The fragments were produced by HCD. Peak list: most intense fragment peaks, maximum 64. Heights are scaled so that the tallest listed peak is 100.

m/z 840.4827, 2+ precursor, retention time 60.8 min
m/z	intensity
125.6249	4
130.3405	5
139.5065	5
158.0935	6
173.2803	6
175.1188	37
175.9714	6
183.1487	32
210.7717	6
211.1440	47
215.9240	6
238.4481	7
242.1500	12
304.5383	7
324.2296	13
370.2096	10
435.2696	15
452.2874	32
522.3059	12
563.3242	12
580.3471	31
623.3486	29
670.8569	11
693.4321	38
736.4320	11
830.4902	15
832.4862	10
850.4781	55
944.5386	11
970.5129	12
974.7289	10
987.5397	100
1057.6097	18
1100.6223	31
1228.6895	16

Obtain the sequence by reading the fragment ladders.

Neutral mass 1678.951 Da (precursor m/z 840.4827, 2+).

y ions, from the C-terminus, starting at water plus a proton (19.018):
y1 175.1188: +156.1010 = R
y3 435.2696: +260.1508 = possibly F + L/I
y4 522.3059: +87.0363 = S
y5 623.3486: +101.0427 = T
y6 736.4320: +113.0834 = L/I
y7 850.4781: +114.0461 = N
y8 987.5397: +137.0616 = H
y9 1100.6223: +113.0826 = L/I
y10 1228.6895: +128.0672 = Q
The last y ion falls 451.27 short of MH+, which corresponds to an open gap

Starting from a proton (1.007), the b series reads from the N-terminus:
b2 211.1440: +210.1367 = possibly L/I + P
b3 324.2296: +113.0856 = L/I
b4 452.2874: +128.0578 = Q
b5 580.3471: +128.0597 = Q
b6 693.4321: +113.0850 = L/I
b7 830.4902: +137.0581 = H
b8 944.5386: +114.0484 = N
b9 1057.6097: +113.0711 = L/I

Together the steps give [210.1367 Da]LQQLHNLTS[260.1508 Da]R, with each open stretch written as its mass. L is written for L/I.

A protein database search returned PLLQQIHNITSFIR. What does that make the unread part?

PL accounts for the 210.1367 gap (calc. 210.137).
FI accounts for the 260.1508 gap (calc. 260.152).
Its calculated mass is 1678.952 Da, and the precursor gives 1678.951.

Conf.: secure, 99%
Fragment matches: 175.1188: y(1) | 435.2696: y(3) | 522.3059: y(4) | 623.3486: y(5) | 736.4320: y(6) | 850.4781: y(7) | 987.5397: y(8) | 1100.6223: y(9) | 1228.6895: y(10) | 211.1440: b(2) | 324.2296: b(3) | 452.2874: b(4) | 580.3471: b(5) | 693.4321: b(6) | 830.4902: b(7) | 944.5386: b(8) | 1057.6097: b(9) | 158.0935: y(1)-17 | 970.5129: y(8)-17 | 563.3242: b(5)-17 | 183.1487: a(2) | 242.1500: internal-LQ | 370.2096: internal-LQQ